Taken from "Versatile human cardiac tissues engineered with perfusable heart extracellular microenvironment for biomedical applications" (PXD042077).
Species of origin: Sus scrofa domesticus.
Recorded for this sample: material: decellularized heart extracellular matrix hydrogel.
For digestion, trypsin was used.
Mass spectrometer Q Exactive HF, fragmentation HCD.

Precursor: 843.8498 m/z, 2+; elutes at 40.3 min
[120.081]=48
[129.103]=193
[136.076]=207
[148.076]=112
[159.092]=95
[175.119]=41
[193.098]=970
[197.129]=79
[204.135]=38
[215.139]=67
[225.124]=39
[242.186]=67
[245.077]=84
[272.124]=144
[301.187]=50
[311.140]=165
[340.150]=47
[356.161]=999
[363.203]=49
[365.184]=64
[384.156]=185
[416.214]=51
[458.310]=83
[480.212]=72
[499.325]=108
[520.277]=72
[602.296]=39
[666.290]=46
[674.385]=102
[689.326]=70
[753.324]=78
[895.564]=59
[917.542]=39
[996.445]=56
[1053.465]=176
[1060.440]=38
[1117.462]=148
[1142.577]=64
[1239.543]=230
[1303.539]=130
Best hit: [Carbamidomethyl]-YYWGGSYSWDM[Oxidation]AK - moderate, 70%
Neutral mass: 1685.685 Da
Ion assignments:
- y3, 365.184
- y4, 480.212
- y5, 666.290
- y6, 753.324
- y9, 1060.440
- y10, 1117.462
- y11, 1303.539
- b2, 384.156
- y1-H2O, 129.103
- y3-CH4SO, 301.187
- y4-CH4SO, 416.214
- y5-CH4SO, 602.296
- y6-CH4SO, 689.326
- y9-CH4SO, 996.445
- y10-CH4SO, 1053.465
- y11-CH4SO, 1239.543
- a1, 193.098
- a2, 356.161
- immonium Y, 136.076
- immonium W, 159.092